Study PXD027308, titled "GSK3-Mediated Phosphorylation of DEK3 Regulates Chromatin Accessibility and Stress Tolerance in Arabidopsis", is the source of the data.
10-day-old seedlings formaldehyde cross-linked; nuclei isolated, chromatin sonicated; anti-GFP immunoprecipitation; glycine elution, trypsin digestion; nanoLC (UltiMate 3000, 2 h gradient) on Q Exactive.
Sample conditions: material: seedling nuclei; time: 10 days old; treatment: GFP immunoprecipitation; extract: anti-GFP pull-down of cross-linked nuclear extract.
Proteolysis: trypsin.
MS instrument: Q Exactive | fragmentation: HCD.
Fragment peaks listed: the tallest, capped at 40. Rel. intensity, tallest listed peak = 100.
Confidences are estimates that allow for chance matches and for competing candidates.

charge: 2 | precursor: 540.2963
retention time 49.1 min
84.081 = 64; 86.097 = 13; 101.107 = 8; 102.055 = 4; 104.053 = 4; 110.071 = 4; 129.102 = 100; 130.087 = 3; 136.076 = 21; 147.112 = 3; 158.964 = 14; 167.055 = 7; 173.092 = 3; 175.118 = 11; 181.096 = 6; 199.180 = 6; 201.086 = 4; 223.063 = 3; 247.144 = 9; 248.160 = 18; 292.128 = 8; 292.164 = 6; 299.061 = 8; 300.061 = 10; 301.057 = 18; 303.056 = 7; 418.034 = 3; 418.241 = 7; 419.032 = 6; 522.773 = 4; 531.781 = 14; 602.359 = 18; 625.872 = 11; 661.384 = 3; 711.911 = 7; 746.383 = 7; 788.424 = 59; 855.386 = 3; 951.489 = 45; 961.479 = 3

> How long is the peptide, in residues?
10 residues long.

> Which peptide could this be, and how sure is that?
{"KYGEALVGSR": "99%"}

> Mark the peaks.
imm(K-NH3) at 84.081 | imm(L/I) at 86.097 | a1 at 101.107 | imm(E) at 102.055 | imm(Y) at 136.076 | y1 at 175.118 | b2 at 292.164 | y4 at 418.241 | precursor-NH3^2 at 531.781 | y6 at 602.359 | y8 at 788.424 | y9 at 951.489

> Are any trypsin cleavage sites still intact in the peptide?
1, located after K1.

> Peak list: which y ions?
y1, y4, y6, y8 and y9.